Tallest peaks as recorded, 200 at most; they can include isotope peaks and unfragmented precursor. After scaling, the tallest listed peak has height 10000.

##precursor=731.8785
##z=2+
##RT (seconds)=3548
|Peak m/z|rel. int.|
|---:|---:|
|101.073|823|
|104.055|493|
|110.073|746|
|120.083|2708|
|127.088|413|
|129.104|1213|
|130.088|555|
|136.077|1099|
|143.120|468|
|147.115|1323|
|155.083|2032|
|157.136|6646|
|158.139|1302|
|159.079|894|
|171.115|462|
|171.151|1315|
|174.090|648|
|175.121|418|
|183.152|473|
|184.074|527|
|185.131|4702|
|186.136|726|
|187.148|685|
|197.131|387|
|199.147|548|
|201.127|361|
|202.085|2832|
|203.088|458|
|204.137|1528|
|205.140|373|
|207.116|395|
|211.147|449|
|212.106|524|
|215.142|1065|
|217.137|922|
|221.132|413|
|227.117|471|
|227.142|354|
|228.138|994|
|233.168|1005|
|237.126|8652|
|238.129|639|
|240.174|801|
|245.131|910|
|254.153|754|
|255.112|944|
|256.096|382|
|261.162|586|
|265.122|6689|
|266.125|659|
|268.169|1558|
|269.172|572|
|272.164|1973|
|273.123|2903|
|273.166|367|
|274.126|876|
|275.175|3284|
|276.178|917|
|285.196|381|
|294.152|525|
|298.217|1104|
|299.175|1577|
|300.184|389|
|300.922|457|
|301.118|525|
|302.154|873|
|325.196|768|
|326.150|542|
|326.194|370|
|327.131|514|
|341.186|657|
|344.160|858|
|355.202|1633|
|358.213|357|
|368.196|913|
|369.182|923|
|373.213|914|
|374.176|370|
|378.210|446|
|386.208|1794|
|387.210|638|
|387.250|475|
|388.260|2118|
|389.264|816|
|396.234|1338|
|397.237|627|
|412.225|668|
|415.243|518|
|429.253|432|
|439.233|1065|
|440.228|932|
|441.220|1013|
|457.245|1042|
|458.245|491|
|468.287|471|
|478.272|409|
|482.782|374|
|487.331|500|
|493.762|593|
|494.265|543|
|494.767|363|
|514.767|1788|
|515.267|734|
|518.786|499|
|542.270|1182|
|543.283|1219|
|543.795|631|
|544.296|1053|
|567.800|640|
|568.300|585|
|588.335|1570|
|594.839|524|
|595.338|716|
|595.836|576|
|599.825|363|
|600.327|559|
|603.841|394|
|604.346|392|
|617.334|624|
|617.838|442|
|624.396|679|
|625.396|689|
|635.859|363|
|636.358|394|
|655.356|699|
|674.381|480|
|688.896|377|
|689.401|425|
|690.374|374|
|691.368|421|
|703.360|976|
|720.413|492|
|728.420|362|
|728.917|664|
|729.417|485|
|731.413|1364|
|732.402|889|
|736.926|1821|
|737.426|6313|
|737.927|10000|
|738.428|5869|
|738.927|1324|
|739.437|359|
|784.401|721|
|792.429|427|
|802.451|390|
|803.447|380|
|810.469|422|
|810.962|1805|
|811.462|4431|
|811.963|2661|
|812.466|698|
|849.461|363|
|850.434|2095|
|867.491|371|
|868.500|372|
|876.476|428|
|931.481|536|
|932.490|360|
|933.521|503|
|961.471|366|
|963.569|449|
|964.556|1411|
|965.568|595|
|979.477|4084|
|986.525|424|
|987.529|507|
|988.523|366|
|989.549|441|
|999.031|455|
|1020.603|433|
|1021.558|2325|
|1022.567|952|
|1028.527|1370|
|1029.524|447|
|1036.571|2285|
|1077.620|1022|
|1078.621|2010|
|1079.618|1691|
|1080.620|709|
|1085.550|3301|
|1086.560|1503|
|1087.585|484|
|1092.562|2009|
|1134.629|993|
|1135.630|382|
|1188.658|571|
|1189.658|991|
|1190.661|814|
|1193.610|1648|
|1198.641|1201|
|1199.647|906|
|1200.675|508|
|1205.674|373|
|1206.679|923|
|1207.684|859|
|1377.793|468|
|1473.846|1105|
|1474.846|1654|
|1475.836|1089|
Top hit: TYIGPFEITFM(ox)K [99%]
Modifications: oxidation on M11 | Chemical formula: C70H103N13O19S | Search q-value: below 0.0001 | Protein: MBL fold metallo-hydrolase (CKN69_08195, A0A2R7ZZD3) | Protein positions: 122-133 | Protein's organism: Carnobacterium divergens | Observed mass: 1461.742 Da
Interpreted peaks:
m/z 237.126: a2
m/z 265.122: b2
m/z 1085.550: y9
m/z 120.083: imm(F)
m/z 514.767: y8 2+
m/z 268.169: internal IGP
m/z 1086.560: y9 iso1
m/z 1028.527: y8
m/z 147.115: y1
m/z 543.283: y9 2+
m/z 129.104: y1-H2O
m/z 1198.641: y10
m/z 542.270: y4
m/z 136.077: imm(Y)
m/z 441.220: y3
m/z 1134.629: y10-CH4SO
m/z 1199.647: y10 iso1
m/z 302.154: internal GPF
m/z 515.267: y8 2+ iso1
m/z 784.401: y6
m/z 655.356: y5
m/z 266.125: b2 iso1
m/z 238.129: a2 iso1
m/z 269.172: internal IGP iso1
m/z 130.088: y1-NH3
m/z 931.481: y7
m/z 294.152: y2
m/z 415.243: internal IGPF
m/z 104.055: imm(M)
m/z 1029.524: y8 iso1
m/z 378.210: b3
m/z 478.272: y4-CH4SO
m/z 1135.630: y10-CH4SO iso1
m/z 374.176: internal PFE
m/z 599.825: y10 2+
m/z 932.490: y7 iso1
Likely also present: ALNSAIFPGIQGGPLEHVIAGK/3 at m/z 730.42, with b2 185.131, y2 204.137, y3 275.175, b3 299.175, b4 386.208, y4 388.260, b5 457.245, y5 487.331, y9 963.569, y10 1020.603, y11 1077.620, y12 1205.674

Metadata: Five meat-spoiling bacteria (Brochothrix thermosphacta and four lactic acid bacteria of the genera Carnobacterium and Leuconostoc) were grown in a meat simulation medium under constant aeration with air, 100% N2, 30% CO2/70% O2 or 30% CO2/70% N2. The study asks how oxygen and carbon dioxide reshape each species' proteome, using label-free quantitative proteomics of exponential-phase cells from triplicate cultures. Recorded for this sample: material: bacterial cells; medium: meat simulation medium; time: exponential growth phase. The digest was prepared with trypsin. Fragmentation was carried out by HCD, with Q Exactive HF-X as the instrument.